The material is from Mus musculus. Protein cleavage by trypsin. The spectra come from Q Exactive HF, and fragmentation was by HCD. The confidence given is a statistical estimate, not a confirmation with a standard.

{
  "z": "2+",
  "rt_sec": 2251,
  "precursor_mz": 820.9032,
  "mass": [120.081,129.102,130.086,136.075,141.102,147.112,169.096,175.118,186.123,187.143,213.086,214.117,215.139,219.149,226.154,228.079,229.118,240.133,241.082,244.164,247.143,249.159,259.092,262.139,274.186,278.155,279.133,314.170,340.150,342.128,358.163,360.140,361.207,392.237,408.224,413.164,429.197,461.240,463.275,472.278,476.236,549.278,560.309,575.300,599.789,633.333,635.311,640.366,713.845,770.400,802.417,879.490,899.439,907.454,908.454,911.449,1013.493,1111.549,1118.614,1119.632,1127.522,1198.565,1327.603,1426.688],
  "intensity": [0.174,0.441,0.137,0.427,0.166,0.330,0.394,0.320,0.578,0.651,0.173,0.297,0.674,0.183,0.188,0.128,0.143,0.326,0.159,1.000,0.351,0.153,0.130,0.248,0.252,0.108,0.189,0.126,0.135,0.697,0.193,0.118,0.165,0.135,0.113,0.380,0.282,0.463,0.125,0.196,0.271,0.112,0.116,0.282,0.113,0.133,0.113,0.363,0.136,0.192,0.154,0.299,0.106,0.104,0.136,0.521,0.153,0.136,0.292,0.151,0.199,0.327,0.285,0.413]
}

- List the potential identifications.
  TLVEANNEHMVEVR (secure, 99%)

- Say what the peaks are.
    215.14 b2
  187.14 a2
  1426.69 y12
  1198.57 y10
  175.12 y1
  1327.60 y11
  274.19 y2
  1127.52 y9
  770.40 y6
  1013.49 y8
  713.85 y12++
  633.33 y5
  599.79 y10++
  899.44 y7

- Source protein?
  Lysine-specific demethylase 6A (Kdm6a, O70546), residues 988 to 1001.

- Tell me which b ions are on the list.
  b2.

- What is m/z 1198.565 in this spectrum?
  Peak at m/z 1198.565, assigned y10: the last 10 residues (ANNEHMVEVR), charge 1+.

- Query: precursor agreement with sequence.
  Taking 820.9067 as the calculated m/z, the error equals -4.2 ppm.